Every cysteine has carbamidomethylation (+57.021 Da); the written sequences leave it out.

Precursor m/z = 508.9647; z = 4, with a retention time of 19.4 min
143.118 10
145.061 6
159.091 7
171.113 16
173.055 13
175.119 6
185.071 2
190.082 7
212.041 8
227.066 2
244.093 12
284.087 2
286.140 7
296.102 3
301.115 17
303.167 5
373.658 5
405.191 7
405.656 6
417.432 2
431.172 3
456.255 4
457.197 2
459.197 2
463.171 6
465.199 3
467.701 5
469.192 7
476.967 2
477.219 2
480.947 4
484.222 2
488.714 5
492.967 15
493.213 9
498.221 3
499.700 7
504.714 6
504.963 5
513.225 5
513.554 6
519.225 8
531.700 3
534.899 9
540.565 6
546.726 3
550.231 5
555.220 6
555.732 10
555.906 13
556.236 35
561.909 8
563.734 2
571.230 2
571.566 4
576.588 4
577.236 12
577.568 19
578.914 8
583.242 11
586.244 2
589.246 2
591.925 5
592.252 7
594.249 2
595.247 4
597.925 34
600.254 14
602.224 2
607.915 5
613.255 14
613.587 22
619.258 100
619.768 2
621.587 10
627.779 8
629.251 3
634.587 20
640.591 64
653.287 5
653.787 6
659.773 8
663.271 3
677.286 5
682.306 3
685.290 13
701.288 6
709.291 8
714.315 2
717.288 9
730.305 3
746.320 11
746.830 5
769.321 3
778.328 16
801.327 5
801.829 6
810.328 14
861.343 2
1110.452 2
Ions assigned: y1 +R (175.119), y3 +M(diox)M (469.192), y5 +GH (663.271), y6++ +M(ox) (405.656), y7++ +D (463.171), y8++ +H (531.700), y10++ +KQ (659.773), y11++ +D (717.288), y12++ +W (810.328), y13+++ +Q (583.242), y14+++ +D (621.587), y15+++ +G (640.591), b2 +IG (171.113), b3 +D (286.140), y6-CH4SO++ (373.658), y7-CH4SO++ (431.172), y8-CH4SO++ (499.700), y10-CH4SO++ (627.779), y11-CH4SO++ (685.290), y12-CH4SO++ (778.328), y12-H2O++ (801.327), b11-NH3++ (677.286), a2 (143.118), precursor-CH4SO++++ (492.967), precursor-NH3++++ (504.714), int(GDQ) (301.115), Imm-W (159.091), precursor-CH4SO++++ isotope (493.213), precursor-NH3++++ isotope (504.963), y12-H2O++ isotope (801.829)
Proposed peptide: IGDQWDKQHDM(ox)GHM(diox)MR
Probability: 50%
Lower-ranked matches: IGDQWDKQHDM(ox)GHMM(diox)R, probability 40%
Precursor neutral mass: 2031.830 Da

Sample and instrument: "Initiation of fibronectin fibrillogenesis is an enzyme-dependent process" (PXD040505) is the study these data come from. The sample under study is from Homo sapiens. Protease used: trypsin. Frag. method: HCD.